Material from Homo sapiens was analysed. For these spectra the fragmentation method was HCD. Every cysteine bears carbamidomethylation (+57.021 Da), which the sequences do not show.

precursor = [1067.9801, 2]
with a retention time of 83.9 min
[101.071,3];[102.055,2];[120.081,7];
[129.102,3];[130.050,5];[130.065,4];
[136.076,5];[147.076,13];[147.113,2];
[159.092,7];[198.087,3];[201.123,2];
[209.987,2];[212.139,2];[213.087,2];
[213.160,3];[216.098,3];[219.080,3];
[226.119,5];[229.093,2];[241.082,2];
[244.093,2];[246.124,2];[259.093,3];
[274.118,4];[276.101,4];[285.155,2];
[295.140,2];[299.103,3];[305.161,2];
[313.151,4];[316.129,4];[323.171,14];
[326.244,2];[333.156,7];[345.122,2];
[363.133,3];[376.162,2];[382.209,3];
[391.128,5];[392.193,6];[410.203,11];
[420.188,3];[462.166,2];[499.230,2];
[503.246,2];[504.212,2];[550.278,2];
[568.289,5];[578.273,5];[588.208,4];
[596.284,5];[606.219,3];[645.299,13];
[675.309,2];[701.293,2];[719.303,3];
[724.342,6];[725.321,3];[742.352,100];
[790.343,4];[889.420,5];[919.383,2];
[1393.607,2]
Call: GSAM(+15.99)QDLAEVNNFPPQSWQ, probability 0.99
Monoisotopic mass: 2133.9426 Da | Mass error: +1.4 ppm | Intensity explained: 81% | Bonds covered: 12 of 18 | Protein: AP-1 complex subunit gamma-1 (AP1G1, O43747) | Measured neutral mass: 2133.946 Da | Residues whose order the peaks leave open: G1-A3, Q5-D6, V10-N12, P15-Q16
Peak annotations:
[101.071,3] <Imm-Q>;[102.055,2] <Imm-E>;[120.081,7] <Imm-F>;
[129.102,3] <none>;[130.050,5] <y1-NH3>;[130.065,4] <none>;
[136.076,5] <none>;[147.076,13] <y1>;[147.113,2] <none>;
[159.092,7] <Imm-W>;[198.087,3] <b3-H2O>;[201.123,2] <none>;
[209.987,2] <none>;[212.139,2] <none>;[213.087,2] <none>;
[213.160,3] <none>;[216.098,3] <b3>;[219.080,3] <internal AM(+15.99)>;
[226.119,5] <internal PQ>;[229.093,2] <internal NN>;[241.082,2] <none>;
[244.093,2] <internal QD>;[246.124,2] <internal SW-CO>;[259.093,3] <none>;
[274.118,4] <internal SW>;[276.101,4] <internal M(+15.99)Q>;[285.155,2] <none>;
[295.140,2] <internal PQS-H2O>;[299.103,3] <none>;[305.161,2] <none>;
[313.151,4] <internal PQS>;[316.129,4] <y2-NH3>;[323.171,14] <internal PPQ>;
[326.244,2] <none>;[333.156,7] <y2>;[345.122,2] <b4-H2O>;
[363.133,3] <b4>;[376.162,2] <internal NNF>;[382.209,3] <none>;
[391.128,5] <internal M(+15.99)QD>;[392.193,6] <none>;[410.203,11] <internal PPQS>;
[420.188,3] <y3>;[462.166,2] <internal AM(+15.99)QD>;[499.230,2] <internal PQSW>;
[503.246,2] <none>;[504.212,2] <internal M(+15.99)QDL>;[550.278,2] <none>;
[568.289,5] <none>;[578.273,5] <none>;[588.208,4] <b6-H2O>;
[596.284,5] <internal PPQSW>;[606.219,3] <b6>;[645.299,13] <y5>;
[675.309,2] <none>;[701.293,2] <b7-H2O>;[719.303,3] <b7>;
[724.342,6] <y6-H2O>;[725.321,3] <y6-NH3>;[742.352,100] <y6>;
[790.343,4] <b8>;[889.420,5] <y7>;[919.383,2] <b9>;
[1393.607,2] <b13>